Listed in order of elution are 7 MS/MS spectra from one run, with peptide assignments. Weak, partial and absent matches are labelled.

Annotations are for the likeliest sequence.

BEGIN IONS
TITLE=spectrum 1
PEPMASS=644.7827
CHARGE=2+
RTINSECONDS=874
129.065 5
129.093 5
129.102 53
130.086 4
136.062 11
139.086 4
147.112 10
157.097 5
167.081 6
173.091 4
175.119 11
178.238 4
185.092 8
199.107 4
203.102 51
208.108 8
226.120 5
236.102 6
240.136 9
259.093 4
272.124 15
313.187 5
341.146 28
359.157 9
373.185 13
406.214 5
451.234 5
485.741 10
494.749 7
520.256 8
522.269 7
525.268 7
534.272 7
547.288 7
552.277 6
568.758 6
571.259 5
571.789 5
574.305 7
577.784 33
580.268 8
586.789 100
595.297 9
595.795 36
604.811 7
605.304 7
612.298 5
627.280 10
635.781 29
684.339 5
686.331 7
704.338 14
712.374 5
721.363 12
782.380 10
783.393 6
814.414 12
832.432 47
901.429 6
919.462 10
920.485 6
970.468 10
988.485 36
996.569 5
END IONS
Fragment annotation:
* 185.092 = y2-H2O
* 203.102 = y2
* 272.124 = y3-H3PO4
* 313.187 = internal PSK
* 359.157 = y4-H3PO4
* 373.185 = b3
* 451.234 = b8-H2O^2
* 494.749 = b9-H3PO4^2
* 520.256 = b4
* 571.259 = y10-H2O^2
* 580.268 = y10^2
* 595.795 = precursor-H3PO4^2
* 635.781 = precursor-H2O^2
* 686.331 = b6-H2O
* 704.338 = b6
* 814.414 = b7-H2O
* 832.432 = b7
* 919.462 = b8
* 988.485 = b9-H3PO4
Proposed sequence: ESRFPSKSS[+79.9663]PS
Match confidence: high, 90%
Could also be: ESRFPSKS[+79.9663]SPS, very low, 10%
The peaks do not settle the modification site.
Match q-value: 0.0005 | Protein's organism: Mus musculus

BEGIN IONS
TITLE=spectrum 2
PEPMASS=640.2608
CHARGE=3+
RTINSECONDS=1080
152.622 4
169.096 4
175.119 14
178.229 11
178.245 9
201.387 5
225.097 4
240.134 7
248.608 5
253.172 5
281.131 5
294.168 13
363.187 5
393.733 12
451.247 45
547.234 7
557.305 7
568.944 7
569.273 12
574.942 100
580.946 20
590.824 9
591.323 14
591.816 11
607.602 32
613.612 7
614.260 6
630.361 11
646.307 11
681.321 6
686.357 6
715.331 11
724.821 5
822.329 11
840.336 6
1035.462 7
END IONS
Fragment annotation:
* 175.119 = y1
* 294.168 = b2
* 363.187 = b3-H3PO4
* 393.733 = y7^2
* 451.247 = y8^2
* 607.602 = precursor-H3PO4^3
* 630.361 = y6
* 646.307 = y12^2
Proposed sequence: RHS[+79.9663]S[+79.9663]GSMDDRPSISAR
Match confidence: moderate, 75%
Could also be: RHS[+79.9663]SGS[+79.9663]MDDRPSISAR, very low, 5%; RHSS[+79.9663]GS[+79.9663]MDDRPSISAR, very low, 5%
The peaks do not settle the modification site.
Protein's organism: Mus musculus

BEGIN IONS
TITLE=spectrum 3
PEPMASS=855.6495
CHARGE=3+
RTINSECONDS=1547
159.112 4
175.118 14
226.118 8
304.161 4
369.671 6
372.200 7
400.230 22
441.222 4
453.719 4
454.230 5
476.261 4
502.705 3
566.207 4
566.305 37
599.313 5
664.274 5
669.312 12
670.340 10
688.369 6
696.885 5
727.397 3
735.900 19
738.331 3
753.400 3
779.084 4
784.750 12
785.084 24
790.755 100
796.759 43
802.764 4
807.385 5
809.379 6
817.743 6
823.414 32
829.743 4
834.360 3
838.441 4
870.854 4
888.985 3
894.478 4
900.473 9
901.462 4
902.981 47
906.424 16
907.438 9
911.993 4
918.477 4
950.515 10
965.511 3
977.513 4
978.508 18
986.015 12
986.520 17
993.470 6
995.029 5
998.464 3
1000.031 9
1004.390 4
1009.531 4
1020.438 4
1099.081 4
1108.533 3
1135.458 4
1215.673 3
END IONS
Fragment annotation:
* 159.112 = a2
* 175.118 = y1
* 304.161 = y2
* 369.671 = y6-H3PO4^2
* 441.222 = y3
* 453.719 = y8-H3PO4^2
* 502.705 = y8^2
* 669.312 = y5
* 738.331 = y6-H3PO4
* 809.379 = y7-H3PO4
* 906.424 = y8-H3PO4
* 1004.390 = y8
Proposed sequence: VSTGDTS[+79.9663]PC[+57.0215]GTEDSSPAS[+79.9663]PMHER
Match confidence: low, 40%
Could also be: VS[+79.9663]TGDTSPC[+57.0215]GTEDSSPAS[+79.9663]PMHER, very low, 10%; VSTGDTSPC[+57.0215]GTEDS[+79.9663]SPAS[+79.9663]PMHER, very low, 10%; VSTGDT[+79.9663]SPC[+57.0215]GTEDSSPAS[+79.9663]PMHER, very low, 10%; anything else, very low, 30%
The peaks do not settle the modification site.

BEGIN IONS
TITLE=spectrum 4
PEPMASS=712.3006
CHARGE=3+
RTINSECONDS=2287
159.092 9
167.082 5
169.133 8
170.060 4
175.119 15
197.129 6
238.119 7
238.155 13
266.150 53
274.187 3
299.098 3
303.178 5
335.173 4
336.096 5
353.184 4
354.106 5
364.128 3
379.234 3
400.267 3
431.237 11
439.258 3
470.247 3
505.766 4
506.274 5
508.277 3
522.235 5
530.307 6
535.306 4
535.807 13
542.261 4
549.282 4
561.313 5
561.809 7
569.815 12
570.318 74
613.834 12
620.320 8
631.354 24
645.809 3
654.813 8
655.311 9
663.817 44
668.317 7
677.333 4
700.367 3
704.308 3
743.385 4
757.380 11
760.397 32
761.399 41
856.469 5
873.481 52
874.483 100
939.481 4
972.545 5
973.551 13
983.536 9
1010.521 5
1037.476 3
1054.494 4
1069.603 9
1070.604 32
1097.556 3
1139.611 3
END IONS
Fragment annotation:
* 159.092 = Imm-W
* 175.119 = y1
* 400.267 = y3
* 700.367 = y6
Proposed sequence: WGQT[+79.9663]LPTTS[+79.9663]STDEGNPKR
Match confidence: very low, 5%
Could also be: WGQT[+79.9663]LPTTSS[+79.9663]TDEGNPKR, very low, 5%; WGQT[+79.9663]LPT[+79.9663]TSSTDEGNPKR, very low, 5%; WGQT[+79.9663]LPTT[+79.9663]SSTDEGNPKR, very low, 5%; anything else, moderate, 80%
The peaks do not settle the modification site.

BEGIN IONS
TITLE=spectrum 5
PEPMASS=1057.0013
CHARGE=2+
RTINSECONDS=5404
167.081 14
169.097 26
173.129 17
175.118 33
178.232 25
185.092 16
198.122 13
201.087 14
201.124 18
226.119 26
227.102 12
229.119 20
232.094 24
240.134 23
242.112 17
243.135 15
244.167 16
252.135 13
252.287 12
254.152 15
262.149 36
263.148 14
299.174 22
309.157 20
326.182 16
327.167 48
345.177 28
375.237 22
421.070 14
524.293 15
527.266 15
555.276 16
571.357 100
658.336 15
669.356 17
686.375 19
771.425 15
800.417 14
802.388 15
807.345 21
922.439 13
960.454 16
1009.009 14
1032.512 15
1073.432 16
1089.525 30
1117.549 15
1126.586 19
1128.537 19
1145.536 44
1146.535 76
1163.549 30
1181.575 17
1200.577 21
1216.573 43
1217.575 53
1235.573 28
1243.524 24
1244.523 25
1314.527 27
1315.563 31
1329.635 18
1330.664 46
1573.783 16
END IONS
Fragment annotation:
* 175.118 = y1
* 232.094 = b3
* 262.149 = y2
* 299.174 = internal LAGG
* 327.167 = b4-H2O
* 345.177 = b4
* 375.237 = y3
* 555.276 = b6-H2O
* 571.357 = y5
* 686.375 = b7
* 800.417 = y7-H3PO4
* 1145.536 = y12-H3PO4
* 1216.573 = y13-H3PO4
* 1217.575 = y13-H3PO4 isotope
* 1243.524 = y12
* 1244.523 = y12 isotope
* 1314.527 = y13
* 1329.635 = y14-H3PO4
Proposed sequence: SGSIVELLAGGGSSC[+57.0215]S[+79.9663]PVLSR
Match confidence: high, 85%
Could also be: SGSIVELLAGGGSS[+79.9663]C[+57.0215]SPVLSR, very low, 10%
The peaks do not settle the modification site.
Protein's organism: Mus musculus

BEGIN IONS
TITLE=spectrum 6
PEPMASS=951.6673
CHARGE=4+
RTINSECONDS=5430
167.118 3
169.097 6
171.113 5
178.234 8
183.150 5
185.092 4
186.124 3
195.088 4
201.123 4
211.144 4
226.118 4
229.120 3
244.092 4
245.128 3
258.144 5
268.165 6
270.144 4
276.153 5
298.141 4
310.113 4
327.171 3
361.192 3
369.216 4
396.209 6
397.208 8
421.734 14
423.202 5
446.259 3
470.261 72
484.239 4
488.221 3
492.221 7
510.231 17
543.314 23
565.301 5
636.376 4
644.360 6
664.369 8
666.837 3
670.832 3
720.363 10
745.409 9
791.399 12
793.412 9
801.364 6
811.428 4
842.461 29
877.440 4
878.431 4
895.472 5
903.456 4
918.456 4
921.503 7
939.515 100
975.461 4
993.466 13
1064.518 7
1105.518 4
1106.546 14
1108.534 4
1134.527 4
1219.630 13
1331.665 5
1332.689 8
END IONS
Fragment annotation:
* 169.097 = internal PA
* 171.113 = internal AV
* 183.150 = internal PL-CO
* 185.092 = internal SP
* 195.088 = b2
* 201.123 = internal LS
* 211.144 = internal PL
* 229.120 = internal DL
* 258.144 = y2-H2O
* 268.165 = internal PAV
* 270.144 = internal TPA
* 276.153 = y2
* 310.113 = b3
* 369.216 = internal SPLA
* 396.209 = b8^2
* 397.208 = internal PPTT
* 421.734 = y8^2
* 423.202 = b4
* 446.259 = y4
* 470.261 = y9^2
* 484.239 = internal PLASD
* 488.221 = b10-H2O^2
* 492.221 = b5-H2O
* 510.231 = b5
* 543.314 = y5
* 565.301 = internal PPTTPA
* 644.360 = y6
* 720.363 = b7
* 745.409 = y7
* 791.399 = b8
* 842.461 = y8
* 878.431 = b9
* 921.503 = y9-H2O
* 939.515 = y9
* 975.461 = b10-H2O
* 993.466 = b10
* 1106.546 = b11
* 1219.630 = b12
Proposed sequence: GHDLSPLASDILTNTS[+79.9663]GS[+79.9663]MDEGDDYLPPTTPAVEK
Match confidence: very low, 20%
Could also be: GHDLSPLASDILTNT[+79.9663]SGS[+79.9663]MDEGDDYLPPTTPAVEK, very low, 15%; GHDLSPLASDILTNT[+79.9663]S[+79.9663]GSMDEGDDYLPPTTPAVEK, very low, 15%; GHDLSPLASDILTNTS[+79.9663]GSMDEGDDY[+79.9663]LPPTTPAVEK, very low, 10%; anything else, low, 40%
The peaks do not settle the modification site.

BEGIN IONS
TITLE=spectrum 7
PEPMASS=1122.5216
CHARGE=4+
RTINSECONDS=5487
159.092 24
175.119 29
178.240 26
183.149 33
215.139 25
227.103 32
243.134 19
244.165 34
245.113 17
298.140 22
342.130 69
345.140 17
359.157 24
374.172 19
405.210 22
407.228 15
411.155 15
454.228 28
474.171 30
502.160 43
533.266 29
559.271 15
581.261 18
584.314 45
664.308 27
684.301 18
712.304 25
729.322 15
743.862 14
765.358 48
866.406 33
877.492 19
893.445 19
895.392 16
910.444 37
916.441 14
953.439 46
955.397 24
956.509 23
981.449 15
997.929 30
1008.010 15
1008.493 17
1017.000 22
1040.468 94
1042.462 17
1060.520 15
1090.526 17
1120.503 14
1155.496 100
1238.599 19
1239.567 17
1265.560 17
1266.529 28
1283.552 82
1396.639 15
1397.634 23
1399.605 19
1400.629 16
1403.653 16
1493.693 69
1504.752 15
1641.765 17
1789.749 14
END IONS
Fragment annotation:
* 175.119 = y1
* 215.139 = a2
* 227.103 = internal PE
* 243.134 = b2
* 342.130 = internal PED
* 345.140 = internal TDQ
* 359.157 = internal QTE
* 405.210 = y3
* 454.228 = internal PIQD
* 502.160 = internal PEDC[+57.0215]
* 533.266 = y4
* 664.308 = y5
* 743.862 = b14-H2O^2
* 765.358 = y6
* 866.406 = y7
* 953.439 = y8
* 997.929 = y17^2
* 1008.493 = b19-NH3^2
* 1017.000 = b19^2
* 1040.468 = y9
* 1155.496 = y10
* 1266.529 = y11-NH3
* 1283.552 = y11
* 1396.639 = y12
* 1397.634 = y12 isotope
* 1493.693 = y13
Proposed sequence: EIAS[+79.9663]PSSPVKVEVTITDQALESMPEDC[+57.0215]PIQDSSTTMQTER
Match confidence: low, 45%
Could also be: EIASPSS[+79.9663]PVKVEVTITDQALESMPEDC[+57.0215]PIQDSSTTMQTER, very low, 30%; EIASPS[+79.9663]SPVKVEVTITDQALESMPEDC[+57.0215]PIQDSSTTMQTER, very low, 10%; anything else, very low, 15%
The peaks do not settle the modification site.
Protein's organism: Mus musculus

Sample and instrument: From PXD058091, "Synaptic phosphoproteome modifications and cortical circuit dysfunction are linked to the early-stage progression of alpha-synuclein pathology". Sample organism: Mus musculus. The sample: strain: C57; material: sensorimotor cortex homogenate; treatment: monomeric alpha-synuclein (control); time: 3 months post-injection; extract: phosphopeptide enrichment (PolyMAC). Enzymatic digestion was performed using trypsin. Spectra were acquired by HCD fragmentation; the instrument was Orbitrap Fusion Lumos.